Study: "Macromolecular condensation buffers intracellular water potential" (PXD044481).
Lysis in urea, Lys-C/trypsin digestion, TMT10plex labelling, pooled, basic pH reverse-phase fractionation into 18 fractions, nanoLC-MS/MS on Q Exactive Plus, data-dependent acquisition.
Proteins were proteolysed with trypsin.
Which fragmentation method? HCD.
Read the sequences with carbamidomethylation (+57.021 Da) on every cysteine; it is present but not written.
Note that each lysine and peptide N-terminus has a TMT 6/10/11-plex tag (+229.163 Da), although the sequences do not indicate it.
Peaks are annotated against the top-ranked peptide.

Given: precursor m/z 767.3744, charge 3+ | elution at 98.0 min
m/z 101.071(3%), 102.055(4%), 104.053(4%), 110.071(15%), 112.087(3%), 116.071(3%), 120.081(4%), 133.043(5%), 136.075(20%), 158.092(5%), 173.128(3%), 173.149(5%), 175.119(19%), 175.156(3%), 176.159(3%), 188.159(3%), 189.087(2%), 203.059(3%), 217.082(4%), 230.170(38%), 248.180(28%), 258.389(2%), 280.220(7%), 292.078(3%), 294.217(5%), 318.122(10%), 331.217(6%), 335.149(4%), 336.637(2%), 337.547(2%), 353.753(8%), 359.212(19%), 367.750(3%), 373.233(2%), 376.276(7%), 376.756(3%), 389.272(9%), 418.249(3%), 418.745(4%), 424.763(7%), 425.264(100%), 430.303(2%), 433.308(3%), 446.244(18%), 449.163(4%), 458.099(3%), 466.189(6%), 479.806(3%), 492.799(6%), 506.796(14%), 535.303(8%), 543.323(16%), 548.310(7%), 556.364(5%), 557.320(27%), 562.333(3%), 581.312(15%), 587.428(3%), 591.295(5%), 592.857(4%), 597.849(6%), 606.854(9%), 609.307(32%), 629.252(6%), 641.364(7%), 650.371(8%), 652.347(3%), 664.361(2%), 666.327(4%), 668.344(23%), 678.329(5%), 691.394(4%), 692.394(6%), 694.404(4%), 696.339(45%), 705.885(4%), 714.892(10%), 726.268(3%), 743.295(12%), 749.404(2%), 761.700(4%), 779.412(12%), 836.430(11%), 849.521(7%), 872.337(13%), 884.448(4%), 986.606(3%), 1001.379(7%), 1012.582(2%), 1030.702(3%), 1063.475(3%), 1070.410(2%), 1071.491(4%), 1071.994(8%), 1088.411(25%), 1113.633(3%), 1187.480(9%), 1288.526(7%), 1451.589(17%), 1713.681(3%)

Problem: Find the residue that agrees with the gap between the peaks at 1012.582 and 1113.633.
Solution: Delta = 101.051; match: threonine (T) (residue mass 101.048).

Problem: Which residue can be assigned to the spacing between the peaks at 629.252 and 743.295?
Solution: Observed difference: 114.043. Matching residue: asparagine (N). Residue mass: 114.043.

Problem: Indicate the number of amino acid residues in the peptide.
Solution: Residues: 14.

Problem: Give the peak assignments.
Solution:
425.264 → b3++
230.170 → whole tag
557.320 → b5++
1088.411 → y8+
136.075 → immonium Y
175.119 → y1+
1451.589 → y11+
506.796 → b4++
872.337 → y6+
743.295 → y5+
779.412 → b9++
836.430 → b10++
714.892 → b8++
318.122 → y2-NH3+
1187.480 → y9+
606.854 → b6++
650.371 → b7++
1001.379 → y7+
1288.526 → y10+
548.310 → b5-H2O++
641.364 → b7-H2O++
849.521 → b3+
597.849 → b6-H2O++
466.189 → y3+
629.252 → y4+
158.092 → y1-NH3+
133.043 → immonium C(cam)
294.217 → b1++
449.163 → y3-NH3+
335.149 → y2+
120.081 → immonium F
104.053 → immonium M
102.055 → immonium E
217.082 → internal-SE
761.700 → precursor-NH3+++
705.885 → b8-H2O++
726.268 → y5-NH3+
1713.681 → y13+
112.087 → immonium R-NH3
367.750 → b2++
1113.633 → b5+
587.428 → b1+
292.078 → internal-MC
189.087 → internal-SE-CO
1070.410 → y8-H2O+
1012.582 → b4+

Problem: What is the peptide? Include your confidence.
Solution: KFDYTVSEENYMCR
Certainty: near certain, 99%
Not ruled out: none

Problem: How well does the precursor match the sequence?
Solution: We calculate m/z 767.3746, so the error is -0.2 ppm.